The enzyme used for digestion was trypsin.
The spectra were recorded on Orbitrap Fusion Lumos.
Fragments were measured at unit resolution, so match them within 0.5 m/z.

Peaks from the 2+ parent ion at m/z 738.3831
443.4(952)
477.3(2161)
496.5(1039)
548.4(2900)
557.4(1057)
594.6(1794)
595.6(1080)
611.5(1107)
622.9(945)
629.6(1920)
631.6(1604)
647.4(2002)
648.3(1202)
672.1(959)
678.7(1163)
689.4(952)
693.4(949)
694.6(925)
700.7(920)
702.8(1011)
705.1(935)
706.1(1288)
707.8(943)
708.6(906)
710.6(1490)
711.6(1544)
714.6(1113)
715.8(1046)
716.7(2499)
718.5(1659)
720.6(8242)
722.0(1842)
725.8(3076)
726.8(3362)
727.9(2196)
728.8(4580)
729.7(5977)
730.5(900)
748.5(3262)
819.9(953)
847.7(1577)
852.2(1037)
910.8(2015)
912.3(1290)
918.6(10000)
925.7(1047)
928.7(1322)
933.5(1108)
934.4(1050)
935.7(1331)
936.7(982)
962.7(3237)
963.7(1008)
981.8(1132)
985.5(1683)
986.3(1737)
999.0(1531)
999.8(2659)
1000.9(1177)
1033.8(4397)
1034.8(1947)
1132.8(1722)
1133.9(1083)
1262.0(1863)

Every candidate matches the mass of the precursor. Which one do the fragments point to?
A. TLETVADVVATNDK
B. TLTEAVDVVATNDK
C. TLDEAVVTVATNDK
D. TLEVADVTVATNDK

The answer is D. Per candidate, the matched b and y ions number 9 for A, 8 for B, 11 for C and 15 for D.

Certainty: 99%
Ion assignments:
- 477.3: y4
- 548.4: y5
- 647.4: y6
- 748.5: y7
- 847.7: y8
- 962.7: y9
- 1033.8: y10
- 1132.8: y11
- 1262.0: y12
- 631.6: y12^2+
- 443.4: b4
- 928.7: b9
- 999.8: b10
- 496.5: b5-18
- 611.5: b6-18
- 710.6: b7-18
- 910.8: b9-18
- 981.8: b10-18
- 629.6: b6 or y6-18
- 729.7: precursor-18^2+
- 963.7: y9 isotope
- 1000.9: b10 isotope
- 1034.8: y10 isotope
- 1133.9: y11 isotope